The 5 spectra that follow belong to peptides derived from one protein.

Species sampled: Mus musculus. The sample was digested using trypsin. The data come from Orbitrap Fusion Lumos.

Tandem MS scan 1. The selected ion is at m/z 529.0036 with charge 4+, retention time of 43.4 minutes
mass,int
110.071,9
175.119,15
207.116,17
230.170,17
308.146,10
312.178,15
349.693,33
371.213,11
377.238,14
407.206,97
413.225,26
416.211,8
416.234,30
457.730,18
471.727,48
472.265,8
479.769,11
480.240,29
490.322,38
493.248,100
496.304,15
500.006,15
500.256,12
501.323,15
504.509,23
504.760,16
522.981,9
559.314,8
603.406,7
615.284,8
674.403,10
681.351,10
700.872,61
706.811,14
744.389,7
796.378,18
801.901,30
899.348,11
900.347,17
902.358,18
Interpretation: (tmt)-FIINDREVS(ph)DSDTHR, probability 99%
Fragment assignments: 110.071 [H immonium], 175.119 [y1], 207.116 [y3²⁺], 230.170 [cleaved tag], 308.146 [y5²⁺], 312.178 [y2], 377.238 [b1], 413.225 [y3], 490.322 [b2], 504.509 [p-H3PO4⁴⁺], 504.760 [p-H3PO4⁴⁺+i], 559.314 [b7²⁺], 603.406 [b3], 615.284 [y5], 700.872 [b10-H3PO4²⁺], 706.811 [y12-H3PO4²⁺], 744.389 [b11-H3PO4²⁺], 801.901 [b12-H3PO4²⁺]

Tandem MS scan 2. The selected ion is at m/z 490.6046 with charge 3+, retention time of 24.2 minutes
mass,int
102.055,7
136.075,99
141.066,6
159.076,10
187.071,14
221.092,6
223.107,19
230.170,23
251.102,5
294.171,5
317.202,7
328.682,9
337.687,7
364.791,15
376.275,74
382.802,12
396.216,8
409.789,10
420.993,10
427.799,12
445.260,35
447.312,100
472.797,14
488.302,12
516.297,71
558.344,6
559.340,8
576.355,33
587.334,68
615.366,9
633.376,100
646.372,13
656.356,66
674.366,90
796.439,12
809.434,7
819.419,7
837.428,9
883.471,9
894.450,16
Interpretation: (tmt)-SQAASYGEAK(tmt), probability 99%
Fragment assignments: 102.055 [E immonium], 136.075 [Y immonium], 141.066 [internal-AS-H2O], 159.076 [internal-AS], 187.071 [internal-GE], 221.092 [internal-YG], 223.107 [internal-SY-CO], 230.170 [cleaved tag], 251.102 [internal-SY], 317.202 [b1], 376.275 [y1], 445.260 [b2], 447.312 [y2], 488.302 [a3], 516.297 [b3], 558.344 [y3-H2O], 559.340 [a4], 576.355 [y3], 587.334 [b4], 615.366 [y4-H2O], 633.376 [y4], 646.372 [a5], 656.356 [b5-H2O], 674.366 [b5], 796.439 [y5], 809.434 [a6], 819.419 [b6-H2O], 837.428 [b6], 883.471 [y6], 894.450 [b7]

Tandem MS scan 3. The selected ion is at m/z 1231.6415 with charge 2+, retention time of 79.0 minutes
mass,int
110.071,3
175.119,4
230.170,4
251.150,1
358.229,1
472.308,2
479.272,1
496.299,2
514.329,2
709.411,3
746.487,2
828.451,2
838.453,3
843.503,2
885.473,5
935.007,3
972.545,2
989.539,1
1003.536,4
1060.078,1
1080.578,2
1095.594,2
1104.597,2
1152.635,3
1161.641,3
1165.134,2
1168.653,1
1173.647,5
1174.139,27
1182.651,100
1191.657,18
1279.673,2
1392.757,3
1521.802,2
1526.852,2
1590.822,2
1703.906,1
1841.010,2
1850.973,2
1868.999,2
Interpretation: (tmt)-QRFLS(ph)ELAQLEENVHLAR, probability 99%
Fragment assignments: 110.071 [H immonium], 175.119 [y1], 230.170 [cleaved tag], 251.150 [internal-HL], 358.229 [b1], 479.272 [y4-NH3], 496.299 [y4], 514.329 [b2], 709.411 [y6], 828.451 [b12-H3PO4²⁺], 838.453 [y7], 843.503 [b5-H3PO4], 885.473 [b13-H3PO4²⁺], 935.007 [b14-H3PO4²⁺], 972.545 [b6-H3PO4], 1003.536 [b15-H3PO4²⁺], 1060.078 [b16-H3PO4²⁺], 1080.578 [y9], 1095.594 [b17-H3PO4²⁺], 1182.651 [p-H3PO4²⁺], 1279.673 [y11], 1392.757 [y12], 1521.802 [y13], 1526.852 [b11-H3PO4], 1590.822 [y14-H3PO4], 1703.906 [y15-H3PO4], 1850.973 [y16-H3PO4], 1868.999 [b14-H3PO4]

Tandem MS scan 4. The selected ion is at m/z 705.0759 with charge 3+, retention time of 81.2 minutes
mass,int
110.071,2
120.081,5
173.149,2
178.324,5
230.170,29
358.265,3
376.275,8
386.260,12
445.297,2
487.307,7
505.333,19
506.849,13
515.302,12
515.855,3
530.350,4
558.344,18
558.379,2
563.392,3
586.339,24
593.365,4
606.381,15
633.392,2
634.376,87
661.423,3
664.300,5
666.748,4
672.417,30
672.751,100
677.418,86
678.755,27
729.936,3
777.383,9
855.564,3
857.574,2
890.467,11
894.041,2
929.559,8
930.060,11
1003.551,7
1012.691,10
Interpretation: (tmt)-GVC(mmts)ELLIPK(tmt)LS(ph)K(tmt), probability 98%
Fragment assignments: 230.170 [cleaved tag], 358.265 [a2], 376.275 [y1], 386.260 [b2], 445.297 [y2-H3PO4], 506.849 [y5-H3PO4²⁺], 558.379 [y3-H3PO4], 563.392 [y6-H3PO4²⁺], 664.300 [b4], 672.417 [p-H3PO4³⁺], 777.383 [b5], 890.467 [b6], 1003.551 [b7], 1012.691 [y5-H3PO4]

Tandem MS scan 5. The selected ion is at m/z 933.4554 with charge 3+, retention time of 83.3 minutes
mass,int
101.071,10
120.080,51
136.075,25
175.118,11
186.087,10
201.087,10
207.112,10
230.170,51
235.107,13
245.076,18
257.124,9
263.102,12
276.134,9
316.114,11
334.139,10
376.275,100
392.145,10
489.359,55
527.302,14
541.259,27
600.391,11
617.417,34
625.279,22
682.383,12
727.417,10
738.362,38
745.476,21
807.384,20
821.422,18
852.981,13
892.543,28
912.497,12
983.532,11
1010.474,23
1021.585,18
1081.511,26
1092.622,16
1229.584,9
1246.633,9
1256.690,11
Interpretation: (tmt)-S(ph)LDLSGQAFDEAYAEFQQLK(tmt), probability 90%
Fragment assignments: 101.071 [Q immonium], 120.080 [F immonium], 136.075 [Y immonium], 186.087 [internal-GQ], 201.087 [internal-EA], 207.112 [internal-AY-CO], 230.170 [cleaved tag], 235.107 [internal-AY], 245.076 [internal-DE], 257.124 [internal-QQ], 263.102 [internal-FD], 276.134 [internal-FQ], 316.114 [internal-DEA], 334.139 [internal-AFD], 376.275 [y1], 392.145 [internal-FDE], 489.359 [y2], 527.302 [b3-H3PO4], 600.391 [y3-NH3], 617.417 [y3], 625.279 [b3], 727.417 [b5-H3PO4], 738.362 [b4], 745.476 [y4], 807.384 [b5-H2O], 892.543 [y5], 912.497 [b7-H3PO4], 983.532 [b8-H3PO4], 1010.474 [b7], 1021.585 [y6], 1081.511 [b8], 1092.622 [y7]

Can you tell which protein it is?
Myomesin 2 (Myom2, Q14BI5).

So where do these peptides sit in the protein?
SQAASYGEAK (91-100), QRFLSELAQLEENVHLAR (102-119), FIINDREVSDSDTHR (1049-1063), GVCELLIPKLSK (1181-1192), SLDLSGQAFDEAYAEFQQLK (1315-1334).

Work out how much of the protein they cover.
75 of 1463 residues (5%).